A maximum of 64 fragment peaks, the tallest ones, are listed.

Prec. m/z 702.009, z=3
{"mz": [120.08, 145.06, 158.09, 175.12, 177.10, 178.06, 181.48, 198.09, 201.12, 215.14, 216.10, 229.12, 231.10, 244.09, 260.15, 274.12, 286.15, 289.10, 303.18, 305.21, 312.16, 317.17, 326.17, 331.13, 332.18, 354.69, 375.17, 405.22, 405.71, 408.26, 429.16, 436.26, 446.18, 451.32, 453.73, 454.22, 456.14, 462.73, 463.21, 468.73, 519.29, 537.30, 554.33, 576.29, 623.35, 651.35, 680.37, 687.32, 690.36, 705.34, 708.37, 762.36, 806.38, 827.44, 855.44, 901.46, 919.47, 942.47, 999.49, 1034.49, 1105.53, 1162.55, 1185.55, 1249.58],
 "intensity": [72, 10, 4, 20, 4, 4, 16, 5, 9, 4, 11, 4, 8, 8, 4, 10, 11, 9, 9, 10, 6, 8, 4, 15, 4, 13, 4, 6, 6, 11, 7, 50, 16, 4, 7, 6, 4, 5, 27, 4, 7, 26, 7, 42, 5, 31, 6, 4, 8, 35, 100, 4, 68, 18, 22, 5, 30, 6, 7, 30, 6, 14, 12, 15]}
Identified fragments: y1 at 175.12; y2 at 303.18; y3 at 463.21; y4 at 576.29; y5 at 705.34; y6 at 806.38; y7 at 919.47; y8 at 1034.49; y9 at 1105.53; y10 at 1162.55; y11 at 1249.58; b1 at 436.26; b2 at 537.30; b3 at 651.35; b4 at 708.37; b5 at 855.44; b6 at 942.47; b7 at 999.49; b9 at 1185.55; y1-NH3 at 158.09; y2-NH3 at 286.15; y3-NH3 at 446.18; y5-H2O at 687.32; y7-H2O at 901.46; b2-H2O at 519.29; b4-H2O at 690.36; a1 at 408.26; a3 at 623.35; a4 at 680.37; a5 at 827.44; internal SG at 145.06; internal TN-H2O at 198.09; internal DL-CO at 201.12; internal LT at 215.14; internal TN at 216.10; internal DL at 229.12; internal TE at 231.10; internal GAD at 244.09; internal C(cam)Q at 289.10; internal SGAD at 331.13; imm. F at 120.08; cleaved tag at 305.21
ID: (tmtpro)-MTNGFSGADLTEIC(cam)QR (confident)
Modified residues: a TMTpro tag on the N-terminus and carbamidomethylation on C14 | Theoretical neutral mass: 2103.0050 Da | Backbone bonds with an ion: 15 of 15 | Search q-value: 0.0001 | Protein: Transitional endoplasmic reticulum ATPase (VCP, P55072) | Location: 678-693 | Taxon: Homo sapiens | Order not shown by the fragments: none

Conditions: Species in the dataset: Homo sapiens and Mus musculus. The study tests whether the enzyme PCMT1 forms the C-terminal cyclic imide degron recognised by cereblon (CRBN), and how PCMT1 and CRBN regulate substrates such as GLUL and PPA1. The deposited runs are high-pH fractions of one TMT-multiplexed proteome of hippocampus from wild-type and Crbn knockout mice, with 4 mice per genotype. Sample details: run type: fraction series; material: hippocampus; tmt channels: wild type and Crbn knockout mice (4 each); fraction: 7. Digestion was done with trypsin. Measured on Orbitrap Eclipse (HCD).